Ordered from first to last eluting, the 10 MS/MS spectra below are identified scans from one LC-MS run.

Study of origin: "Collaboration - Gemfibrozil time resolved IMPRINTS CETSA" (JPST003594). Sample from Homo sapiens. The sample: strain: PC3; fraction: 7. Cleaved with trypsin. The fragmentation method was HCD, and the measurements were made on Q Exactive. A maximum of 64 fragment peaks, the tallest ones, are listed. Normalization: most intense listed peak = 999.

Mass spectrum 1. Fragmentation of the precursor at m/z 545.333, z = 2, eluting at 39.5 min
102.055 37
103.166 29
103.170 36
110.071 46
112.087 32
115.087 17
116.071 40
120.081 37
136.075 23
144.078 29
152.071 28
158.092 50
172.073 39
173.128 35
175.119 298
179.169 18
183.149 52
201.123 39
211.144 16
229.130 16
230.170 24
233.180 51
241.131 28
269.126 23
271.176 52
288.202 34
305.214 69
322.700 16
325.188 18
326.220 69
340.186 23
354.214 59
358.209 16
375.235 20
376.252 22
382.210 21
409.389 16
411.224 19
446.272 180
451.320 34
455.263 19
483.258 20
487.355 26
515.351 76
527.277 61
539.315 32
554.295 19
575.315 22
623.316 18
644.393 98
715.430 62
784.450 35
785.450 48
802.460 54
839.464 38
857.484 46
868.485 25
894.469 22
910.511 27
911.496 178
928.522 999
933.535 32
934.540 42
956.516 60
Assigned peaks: y_1 +R at 175.119; y_2 +I at 288.202; y_3 +S at 375.235; y_4 +A at 446.272; y_5 +E at 575.315; b_2 +[TMTpro]-PI at 515.351; b_3 +E at 644.393; b_4 +A at 715.430; b_5 +S at 802.460; y_1-NH3 at 158.092; y_2-NH3 at 271.176; y_3-NH3 at 358.209; b_5-H2O at 784.450; a_2 at 487.355; imm(E) at 102.055; imm(R-NH3) at 112.087; whole tag at 305.214
Likeliest peptide: [TMTpro]-PIEASIR, probability 0.98
Calculated mass: 1088.6514 Da; Explained intensity: 31%

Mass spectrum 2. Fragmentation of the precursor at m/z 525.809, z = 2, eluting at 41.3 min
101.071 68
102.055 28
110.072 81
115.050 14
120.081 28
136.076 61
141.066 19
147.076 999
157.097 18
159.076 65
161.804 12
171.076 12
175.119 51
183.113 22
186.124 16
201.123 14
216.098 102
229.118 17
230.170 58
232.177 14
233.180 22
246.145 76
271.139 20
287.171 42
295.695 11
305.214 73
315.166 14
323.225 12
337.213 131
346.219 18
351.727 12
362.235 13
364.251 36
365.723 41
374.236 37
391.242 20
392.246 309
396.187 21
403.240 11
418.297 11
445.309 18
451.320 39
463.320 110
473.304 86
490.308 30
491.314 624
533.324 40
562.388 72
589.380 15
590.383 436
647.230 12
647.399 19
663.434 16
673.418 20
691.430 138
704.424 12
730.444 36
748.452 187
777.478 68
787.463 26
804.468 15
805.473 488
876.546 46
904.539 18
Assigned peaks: y_1 +Q at 147.076; y_2 +V at 246.145; b_1 +[TMTpro]-S at 392.246; b_2 +V at 491.314; b_3 +V at 590.383; b_4 +T at 691.430; b_5 +G at 748.452; b_6 +G at 805.473; b_7 +V at 904.539; y_2-NH3 at 229.118; b_2-H2O at 473.304; b_4-H2O at 673.418; b_5-H2O at 730.444; b_6-H2O at 787.463; a_1 at 364.251; a_2 at 463.320; a_3 at 562.388; a_4 at 663.434; a_6 at 777.478; a_7 at 876.546; internal GG at 115.050; internal TG-H2O at 141.066; internal GV at 157.097; internal TG at 159.076; internal VT-H2O at 183.113; internal VT at 201.123; internal TGG at 216.098; internal VTGG at 315.166; imm(Q) at 101.071; whole tag at 305.214
Likeliest peptide: [TMTpro]-SVVTGGVQ, probability 0.99
Calculated mass: 1049.6042 Da; Explained intensity: 81%

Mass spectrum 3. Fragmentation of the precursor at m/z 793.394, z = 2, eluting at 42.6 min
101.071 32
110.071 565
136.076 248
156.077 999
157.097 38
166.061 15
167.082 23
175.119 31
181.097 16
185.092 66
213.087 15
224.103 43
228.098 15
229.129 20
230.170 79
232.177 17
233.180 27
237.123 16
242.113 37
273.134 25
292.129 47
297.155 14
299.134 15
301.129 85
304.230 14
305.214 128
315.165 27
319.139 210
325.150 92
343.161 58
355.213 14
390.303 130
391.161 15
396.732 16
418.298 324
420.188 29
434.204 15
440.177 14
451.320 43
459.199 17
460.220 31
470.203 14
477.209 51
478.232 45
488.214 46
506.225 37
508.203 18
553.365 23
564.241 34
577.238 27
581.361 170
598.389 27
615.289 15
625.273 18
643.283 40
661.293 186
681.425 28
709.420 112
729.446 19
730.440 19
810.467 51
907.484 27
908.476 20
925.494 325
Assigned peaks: y_1 +H at 156.077; y_2 +Y at 319.139; y_3 +T at 420.188; y_4 +G at 477.209; y_5 +S at 564.241; y_6 +P at 661.293; b_1 +[TMTpro]-L at 418.298; b_2 +Y at 581.361; b_3 +Q at 709.420; b_4 +T at 810.467; b_5 +D at 925.494; y_2-H2O at 301.129; y_4-H2O at 459.199; y_6-H2O at 643.283; b_5-H2O at 907.484; b_5-NH3 at 908.476; a_1 at 390.303; a_2 at 553.365; a_3 at 681.425; internal PS-CO at 157.097; internal PS-H2O at 167.082; internal PS at 185.092; internal DP at 213.087; internal PSG-H2O at 224.103; internal PSG at 242.113; internal YQ at 292.129; internal PSGT at 343.161; internal PSGTY at 506.225; internal YQTD at 508.203; imm(Q) at 101.071; imm(H) at 110.071; imm(Y) at 136.076; whole tag at 305.214
Likeliest peptide: [TMTpro]-LYQTDPSGTYH, probability 0.99
Calculated mass: 1584.7745 Da; Explained intensity: 84%

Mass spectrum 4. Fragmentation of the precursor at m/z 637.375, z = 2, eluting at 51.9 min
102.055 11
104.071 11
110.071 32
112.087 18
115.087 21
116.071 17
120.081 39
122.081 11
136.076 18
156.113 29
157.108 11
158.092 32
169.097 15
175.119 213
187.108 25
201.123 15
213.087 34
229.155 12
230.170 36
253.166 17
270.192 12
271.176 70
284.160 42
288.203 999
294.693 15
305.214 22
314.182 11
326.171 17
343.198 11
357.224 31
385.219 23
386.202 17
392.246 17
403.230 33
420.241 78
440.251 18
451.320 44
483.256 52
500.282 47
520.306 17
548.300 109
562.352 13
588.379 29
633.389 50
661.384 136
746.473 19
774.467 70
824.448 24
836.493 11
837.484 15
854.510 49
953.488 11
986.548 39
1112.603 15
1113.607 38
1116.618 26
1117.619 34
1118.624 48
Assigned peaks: y_1 +R at 175.119; y_2 +L at 288.203; y_3 +N[Deamidated] at 403.230; y_4 +P at 500.282; y_7 +QLL at 854.510; b_1 +[TMTpro]-D at 420.241; b_2 +Q at 548.300; b_3 +L at 661.384; b_4 +L at 774.467; b_6 +PN[Deamidated] at 986.548; y_1-H2O at 157.108; y_1-NH3 at 158.092; y_2-H2O at 270.192; y_2-NH3 at 271.176; y_3-H2O at 385.219; y_3-NH3 at 386.202; y_4-NH3 at 483.256; y_7-NH3 at 837.484; a_1 at 392.246; a_2 at 520.306; a_3 at 633.389; a_4 at 746.473; internal PN[Deamidated] at 213.087; internal LPN[Deamidated] at 326.171; imm(R-NH3) at 112.087; whole tag at 305.214
Likeliest peptide: [TMTpro]-DQLLPN[Deamidated]LR, probability 0.99
Calculated mass: 1272.7362 Da; Explained intensity: 75%

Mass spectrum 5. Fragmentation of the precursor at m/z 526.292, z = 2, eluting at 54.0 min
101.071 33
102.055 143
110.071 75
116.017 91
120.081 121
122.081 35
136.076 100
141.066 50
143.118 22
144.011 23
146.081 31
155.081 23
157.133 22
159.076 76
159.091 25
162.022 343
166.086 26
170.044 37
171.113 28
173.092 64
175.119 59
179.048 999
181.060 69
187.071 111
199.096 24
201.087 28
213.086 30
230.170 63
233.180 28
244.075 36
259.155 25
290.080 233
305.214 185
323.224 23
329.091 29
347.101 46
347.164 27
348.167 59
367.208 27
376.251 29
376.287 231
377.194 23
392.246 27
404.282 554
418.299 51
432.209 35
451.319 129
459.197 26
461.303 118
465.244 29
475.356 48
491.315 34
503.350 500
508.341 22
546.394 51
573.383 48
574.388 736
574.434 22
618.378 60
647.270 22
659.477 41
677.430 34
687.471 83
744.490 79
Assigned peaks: y_1 +C[Carbamidomethyl] at 179.048; b_1 +[TMTpro]-V at 404.282; b_2 +V at 503.350; b_3 +A at 574.388; b_4 +I at 687.471; b_5 +G at 744.490; y_2-H2O at 290.080; y_3-H2O at 347.101; a_1 at 376.287; a_2 at 475.356; a_3 at 546.394; a_4 at 659.477; internal VA-CO at 143.118; internal GE-CO at 159.076; internal VA at 171.113; internal GE at 187.071; imm(E) at 102.055; whole tag at 305.214
Likeliest peptide: [TMTpro]-VVAIGEC[Carbamidomethyl], probability 0.98
Calculated mass: 1050.5704 Da; Explained intensity: 64%

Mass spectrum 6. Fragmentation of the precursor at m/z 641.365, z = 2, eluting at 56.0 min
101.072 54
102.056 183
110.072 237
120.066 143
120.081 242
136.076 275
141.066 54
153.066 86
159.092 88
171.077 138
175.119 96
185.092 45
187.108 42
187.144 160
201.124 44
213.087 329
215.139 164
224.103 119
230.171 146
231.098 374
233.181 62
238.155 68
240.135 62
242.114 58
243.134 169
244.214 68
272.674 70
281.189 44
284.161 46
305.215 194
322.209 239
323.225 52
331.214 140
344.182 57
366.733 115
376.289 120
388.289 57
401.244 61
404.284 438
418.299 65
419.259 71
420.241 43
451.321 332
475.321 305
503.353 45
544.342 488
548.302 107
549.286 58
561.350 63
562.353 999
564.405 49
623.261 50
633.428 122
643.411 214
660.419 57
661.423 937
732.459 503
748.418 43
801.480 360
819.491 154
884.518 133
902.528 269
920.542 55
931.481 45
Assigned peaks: y_1 +T at 120.066; b_1 +[TMTpro]-V at 404.284; b_2 +A at 475.321; b_3 +S at 562.353; b_4 +V at 661.423; b_5 +A at 732.459; b_6 +S at 819.491; b_7 +T at 920.542; y_1-H2O at 102.056; y_2-H2O at 231.098; y_3-H2O at 344.182; b_3-H2O at 544.342; b_4-H2O at 643.411; b_6-H2O at 801.480; b_7-H2O at 902.528; a_1 at 376.289; a_4 at 633.428; internal SV at 187.108; internal TL-CO at 187.144; internal TL at 215.139; internal LE at 243.134; whole tag at 305.215
Likeliest peptide: [TMTpro]-VASVASTLET, probability 0.99
Calculated mass: 1280.7148 Da; Explained intensity: 60%

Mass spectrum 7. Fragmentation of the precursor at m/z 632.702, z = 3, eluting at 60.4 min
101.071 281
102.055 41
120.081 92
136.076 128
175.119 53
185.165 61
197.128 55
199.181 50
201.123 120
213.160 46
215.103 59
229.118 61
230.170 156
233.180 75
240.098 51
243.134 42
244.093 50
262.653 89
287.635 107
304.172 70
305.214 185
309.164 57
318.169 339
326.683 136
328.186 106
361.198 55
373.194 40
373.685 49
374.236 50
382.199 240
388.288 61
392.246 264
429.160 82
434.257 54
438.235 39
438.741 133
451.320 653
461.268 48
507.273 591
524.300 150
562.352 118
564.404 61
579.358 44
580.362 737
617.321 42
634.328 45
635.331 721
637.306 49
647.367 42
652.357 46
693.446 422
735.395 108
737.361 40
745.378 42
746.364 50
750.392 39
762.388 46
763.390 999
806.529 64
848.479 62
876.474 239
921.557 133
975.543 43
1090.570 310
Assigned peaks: y_1 +K[TMTpro] at 451.320; y_2 +E at 580.362; y_3 +I at 693.446; y_4 +I at 806.529; y_5 +D at 921.557; b_1 +[TMTpro]-S at 392.246; b_2 +N[Deamidated] at 507.273; b_3 +Q at 635.331; b_4 +Q at 763.390; b_5 +L at 876.474; b_6 +V at 975.543; b_7 +D at 1090.570; y_2-H2O at 562.352; b_3-H2O at 617.321; b_4-H2O at 745.378; b_4-NH3 at 746.364; a_4 at 735.395; a_5 at 848.479; internal LV-CO at 185.165; internal DI-CO at 201.123; internal LV at 213.160; internal VD at 215.103; internal DI at 229.118; internal IE at 243.134; internal N[Deamidated]Q at 244.093; internal LVD at 328.186; imm(Q) at 101.071; imm(E) at 102.055; whole tag at 305.214
Likeliest peptide: [TMTpro]-SN[Deamidated]QQLVDIIEK[TMTpro], probability 0.99
Calculated mass: 1895.0861 Da; Explained intensity: 70%

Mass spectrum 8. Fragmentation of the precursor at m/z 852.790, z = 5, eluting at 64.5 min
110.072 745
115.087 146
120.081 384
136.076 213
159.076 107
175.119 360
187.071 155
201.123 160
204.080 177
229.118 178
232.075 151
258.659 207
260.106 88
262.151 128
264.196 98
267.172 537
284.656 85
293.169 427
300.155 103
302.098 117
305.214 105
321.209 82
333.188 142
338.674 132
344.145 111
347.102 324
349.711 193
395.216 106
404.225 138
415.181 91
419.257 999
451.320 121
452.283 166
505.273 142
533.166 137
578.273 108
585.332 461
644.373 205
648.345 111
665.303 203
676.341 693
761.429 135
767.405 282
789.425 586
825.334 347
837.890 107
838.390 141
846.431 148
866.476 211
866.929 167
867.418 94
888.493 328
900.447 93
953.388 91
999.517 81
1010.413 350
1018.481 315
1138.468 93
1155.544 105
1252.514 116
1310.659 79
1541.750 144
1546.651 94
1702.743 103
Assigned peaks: y_1 +R at 175.119; y_2 +S at 262.151; y_3 +A at 333.188; y_4 +A at 404.225; y_5 +T at 505.273; y_6 +C[Carbamidomethyl] at 665.303; y_7 +C[Carbamidomethyl] at 825.334; y_8 +Q at 953.388; y_9 +G at 1010.413; y_10 +Q at 1138.468; y_11 +N at 1252.514; y_13 +FF at 1546.651; y_15 +GV at 1702.743; b_1 +[TMTpro]-N at 419.257; b_3 +PC[Carbamidomethyl] at 676.341; b_4 +I at 789.425; b_5 +V at 888.493; a_3 at 648.345; a_4 at 761.429; internal AS at 159.076; internal AD at 187.071; internal DL-CO at 201.123; internal C[Carbamidomethyl]A-CO at 204.080; internal DL at 229.118; internal C[Carbamidomethyl]A at 232.075; internal VC[Carbamidomethyl] at 260.106; internal ADL at 300.155; internal DAD at 302.098; internal DLD at 344.145; internal C[Carbamidomethyl]AD at 347.102; internal DADL at 415.181; imm(H) at 110.072; imm(F) at 120.081; whole tag at 305.214
Likeliest peptide: [TMTpro]-NPC[Carbamidomethyl]IVC[Carbamidomethyl]ADADLDLAVEC[Carbamidomethyl]AHQGVFFNQGQC[Carbamidomethyl]C[Carbamidomethyl]TAASR via the M+1 peak, probability 0.98
Calculated mass: 4257.9083 Da; Explained intensity: 60%

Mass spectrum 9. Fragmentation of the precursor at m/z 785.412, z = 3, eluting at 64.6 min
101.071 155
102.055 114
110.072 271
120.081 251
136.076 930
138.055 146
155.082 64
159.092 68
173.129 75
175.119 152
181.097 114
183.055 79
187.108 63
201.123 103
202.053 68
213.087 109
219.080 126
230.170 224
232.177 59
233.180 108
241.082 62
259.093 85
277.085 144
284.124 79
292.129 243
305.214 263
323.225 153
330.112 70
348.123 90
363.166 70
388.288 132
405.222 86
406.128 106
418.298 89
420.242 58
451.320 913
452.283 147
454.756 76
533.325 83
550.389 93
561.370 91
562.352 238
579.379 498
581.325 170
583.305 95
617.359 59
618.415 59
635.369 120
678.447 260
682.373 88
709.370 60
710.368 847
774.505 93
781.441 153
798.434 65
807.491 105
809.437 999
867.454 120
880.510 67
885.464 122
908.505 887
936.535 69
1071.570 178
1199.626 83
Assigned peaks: y_1 +K[TMTpro] at 451.320; y_2 +Q at 579.379; y_3 +V at 678.447; y_4 +E at 807.491; y_5 +E at 936.535; b_1 +[TMTpro]-F at 452.283; b_2 +E at 581.325; b_3 +E at 710.368; b_4 +V at 809.437; b_5 +V at 908.505; b_6 +Y at 1071.570; b_7 +Q at 1199.626; y_2-H2O at 561.370; y_2-NH3 at 562.352; a_3 at 682.373; a_4 at 781.441; a_5 at 880.510; internal AM[Oxidation] at 219.080; internal EE-H2O at 241.082; internal EE at 259.093; internal M[Oxidation]E at 277.085; internal YQ at 292.129; internal AM[Oxidation]E-H2O at 330.112; internal AM[Oxidation]E at 348.123; internal YQA at 363.166; internal M[Oxidation]EE at 406.128; imm(Q) at 101.071; imm(E) at 102.055; imm(F) at 120.081; imm(Y) at 136.076; whole tag at 305.214
Likeliest peptide: [TMTpro]-FEEVVYQAM[Oxidation]EEVQK[TMTpro] via the M+1 peak, probability 0.99
Calculated mass: 2352.2168 Da; Explained intensity: 72%

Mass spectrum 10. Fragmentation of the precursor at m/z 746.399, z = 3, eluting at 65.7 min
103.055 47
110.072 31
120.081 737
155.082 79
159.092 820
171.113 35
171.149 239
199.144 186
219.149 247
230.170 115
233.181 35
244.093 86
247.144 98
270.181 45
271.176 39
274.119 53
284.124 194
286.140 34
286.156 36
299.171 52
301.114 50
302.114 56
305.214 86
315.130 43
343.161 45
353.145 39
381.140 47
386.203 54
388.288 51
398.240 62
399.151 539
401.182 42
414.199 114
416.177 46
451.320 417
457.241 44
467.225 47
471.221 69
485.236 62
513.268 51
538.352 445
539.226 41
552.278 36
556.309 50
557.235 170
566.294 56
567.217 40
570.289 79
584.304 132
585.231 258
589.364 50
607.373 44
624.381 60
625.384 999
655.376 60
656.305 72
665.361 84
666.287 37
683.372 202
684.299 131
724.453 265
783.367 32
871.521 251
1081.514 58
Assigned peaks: y_1 +K[TMTpro] at 451.320; y_2 +S at 538.352; y_3 +S at 625.384; y_4 +V at 724.453; y_5 +F at 871.521; b_2 +VV at 199.144; b_3 +A at 270.181; b_6 +DGA at 513.268; b_7 +G at 570.289; b_8 +L at 683.372; b_12 at 1081.514; y_3-H2O at 607.373; b_7-H2O at 552.278; b_8-H2O at 665.361; a_2 at 171.149; a_8 at 655.376; internal PG at 155.082; internal VA at 171.113; internal VF-CO at 219.149; internal ADG at 244.093; internal VF at 247.144; internal DW-CO at 274.119; internal PGE at 284.124; internal VAD at 286.140; internal WV at 286.156; internal GAGL at 299.171; internal DGAG at 301.114; internal DW at 302.114; internal ADGA at 315.130; internal VADG at 343.161; internal PGED at 399.151; internal DWV at 401.182; internal PGEDW at 585.231; internal PGEDWV at 684.299; imm(F) at 120.081; imm(W) at 159.092; whole tag at 305.214
Likeliest peptide: VVADGAGLPGEDWVFVSSK[TMTpro], probability 0.99
Calculated mass: 2236.1700 Da; Explained intensity: 81%